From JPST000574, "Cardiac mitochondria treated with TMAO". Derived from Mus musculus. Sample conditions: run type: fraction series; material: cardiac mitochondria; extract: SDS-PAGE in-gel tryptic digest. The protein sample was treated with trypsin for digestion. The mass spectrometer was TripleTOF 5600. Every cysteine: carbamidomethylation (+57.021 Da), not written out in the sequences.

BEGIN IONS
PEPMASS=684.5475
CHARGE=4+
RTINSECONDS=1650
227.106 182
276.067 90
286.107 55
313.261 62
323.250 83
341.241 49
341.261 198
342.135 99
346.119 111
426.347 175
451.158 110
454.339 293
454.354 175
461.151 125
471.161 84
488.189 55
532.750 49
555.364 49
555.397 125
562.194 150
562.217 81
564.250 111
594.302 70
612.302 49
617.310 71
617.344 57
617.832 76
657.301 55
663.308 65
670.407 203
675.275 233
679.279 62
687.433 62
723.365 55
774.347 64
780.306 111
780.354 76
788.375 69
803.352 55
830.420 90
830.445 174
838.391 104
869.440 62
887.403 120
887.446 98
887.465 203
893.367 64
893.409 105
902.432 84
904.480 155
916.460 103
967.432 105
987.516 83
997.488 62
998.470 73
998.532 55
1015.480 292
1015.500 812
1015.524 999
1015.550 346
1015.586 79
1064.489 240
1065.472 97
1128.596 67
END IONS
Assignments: 532.750 y9^2+, 594.302 b5-H2O, 612.302 b5, 723.365 y6, 838.391 y7, 887.403 b7, 967.432 y8, 1064.489 y9
Candidates:
  QREPTM(+15.99)QWQEDPEPEDENVYAK (90%)
Precursor error: -7.6 ppm
Matched intensity: 9%
Observed mass: 2734.161 Da